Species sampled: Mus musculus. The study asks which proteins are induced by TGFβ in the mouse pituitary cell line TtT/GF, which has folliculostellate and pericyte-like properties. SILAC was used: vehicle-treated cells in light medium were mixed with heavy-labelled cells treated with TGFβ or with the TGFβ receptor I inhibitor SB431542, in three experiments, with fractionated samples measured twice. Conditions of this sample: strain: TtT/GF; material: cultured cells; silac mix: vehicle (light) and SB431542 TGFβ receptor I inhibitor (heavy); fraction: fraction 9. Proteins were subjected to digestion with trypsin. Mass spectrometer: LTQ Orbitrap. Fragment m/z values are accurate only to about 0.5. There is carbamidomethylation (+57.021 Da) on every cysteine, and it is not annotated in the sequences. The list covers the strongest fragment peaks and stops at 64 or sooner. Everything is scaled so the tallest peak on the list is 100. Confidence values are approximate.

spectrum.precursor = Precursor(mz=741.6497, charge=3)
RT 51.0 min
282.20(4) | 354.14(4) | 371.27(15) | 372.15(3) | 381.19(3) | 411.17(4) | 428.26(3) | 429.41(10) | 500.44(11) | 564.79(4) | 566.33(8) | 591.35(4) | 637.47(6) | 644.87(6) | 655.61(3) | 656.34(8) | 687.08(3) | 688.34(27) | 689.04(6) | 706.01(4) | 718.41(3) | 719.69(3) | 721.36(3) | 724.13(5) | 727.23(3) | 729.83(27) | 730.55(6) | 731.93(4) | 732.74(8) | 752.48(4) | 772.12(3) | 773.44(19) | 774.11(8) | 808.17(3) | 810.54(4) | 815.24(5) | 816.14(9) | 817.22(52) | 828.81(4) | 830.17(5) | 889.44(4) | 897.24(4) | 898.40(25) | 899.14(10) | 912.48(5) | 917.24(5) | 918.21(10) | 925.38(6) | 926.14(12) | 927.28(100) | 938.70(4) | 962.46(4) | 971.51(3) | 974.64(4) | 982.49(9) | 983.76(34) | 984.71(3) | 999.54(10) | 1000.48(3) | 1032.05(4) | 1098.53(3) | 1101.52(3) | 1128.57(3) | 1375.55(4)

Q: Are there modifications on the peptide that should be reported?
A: Yes. Modification(s): a heavy SILAC label on R19.

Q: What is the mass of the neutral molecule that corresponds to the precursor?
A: Neutral mass = 3 × (m/z − 1.00728) = 2221.927 Da.

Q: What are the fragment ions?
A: y2+ +TR(+6) (282.20), y3+ +F (429.41), y4+ +H (566.33), y5+ +A (637.47), y6+ +D (752.48), y7+ +C (912.48), y8+ +S (999.54), y8++ (500.44), y9+ +E (1128.57), y9++ (564.79), y10++ +C (644.87), y11+ +S (1375.55), y11++ (688.34), y13++ +GL (773.44), y14++ +S (817.22), y16++ +GY (927.28), y17++ +I (983.76), y18++ +P (1032.05), b3+ +CPI (371.27), b4+ +G (428.26), b5+ +Y (591.35), b17++ (971.51), y8-NH3+ (982.49), y16-H2O++ (918.21), b17-H2O++ (962.46), b12++ or y17+++ (656.34), b3+ M+1 (372.15), y8+ M+1 (1000.48)

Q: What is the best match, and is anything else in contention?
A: CPIGYSGLSCESCDAHFTR(+6)
Assignment confidence: high, 99%

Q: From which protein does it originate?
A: Basement membrane-specific heparan sulfate proteoglycan core protein (Hspg2, Q05793), residues 733 to 751.

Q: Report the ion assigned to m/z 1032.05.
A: m/z 1032.05 is y18++: the last 18 residues (PIGYSGLSCESCDAHFTR), charge 2+.